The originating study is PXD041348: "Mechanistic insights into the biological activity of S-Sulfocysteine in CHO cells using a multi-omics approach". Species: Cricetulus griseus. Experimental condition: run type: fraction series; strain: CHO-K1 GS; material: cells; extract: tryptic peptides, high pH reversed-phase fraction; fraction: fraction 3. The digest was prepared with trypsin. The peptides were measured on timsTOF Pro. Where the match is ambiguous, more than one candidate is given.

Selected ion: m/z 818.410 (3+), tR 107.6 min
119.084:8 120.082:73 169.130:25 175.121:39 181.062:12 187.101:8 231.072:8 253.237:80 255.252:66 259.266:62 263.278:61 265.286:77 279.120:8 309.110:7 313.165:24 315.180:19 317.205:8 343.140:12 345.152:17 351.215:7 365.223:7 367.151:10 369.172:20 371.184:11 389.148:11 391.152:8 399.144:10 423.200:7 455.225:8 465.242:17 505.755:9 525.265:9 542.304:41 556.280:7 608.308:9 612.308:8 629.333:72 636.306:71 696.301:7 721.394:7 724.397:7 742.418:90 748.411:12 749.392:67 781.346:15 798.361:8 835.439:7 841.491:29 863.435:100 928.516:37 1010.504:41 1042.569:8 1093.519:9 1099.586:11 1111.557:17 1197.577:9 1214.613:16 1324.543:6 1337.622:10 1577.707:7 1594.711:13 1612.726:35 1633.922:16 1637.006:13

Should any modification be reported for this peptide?
Yes. On the peptide: a TMTpro tag on the N-terminus and carbamidomethylation on C1.

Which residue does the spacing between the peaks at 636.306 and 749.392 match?
A residue mass of 113.084, that of leucine or isoleucine (L/I), matches the observed gap of 113.086.

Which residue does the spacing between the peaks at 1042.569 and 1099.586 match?
The peaks are 57.017 apart, matching glycine (G) with residue mass 57.021.

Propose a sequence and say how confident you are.
[TMTpro]-C[Carbamidomethyl]GNLNFTQDGNSVISPVGNR
Reliability: 0.99
Lower-ranked matches: none

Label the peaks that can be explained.
F immonium 120.082, y1 175.121, b1 465.242, y5 542.304, a3 608.308, y6-NH3 612.308, y6 629.333, b3 636.306, a4 721.394, y7-H2O 724.397, y7 742.418, b4 749.392, a5 835.439, y8 841.491, b5 863.435, y9 928.516, b6 1010.504, y10 1042.569, y11 1099.586, b7 1111.557, y12-NH3 1197.577, y12 1214.613, b9-NH3 1337.622, b12-H2O 1594.711, b12 1612.726

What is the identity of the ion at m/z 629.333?
The ion observed at m/z 629.333 is y6. It represents the last 6 residues (SPVGNR), charge 1+.

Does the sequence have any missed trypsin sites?
It has none.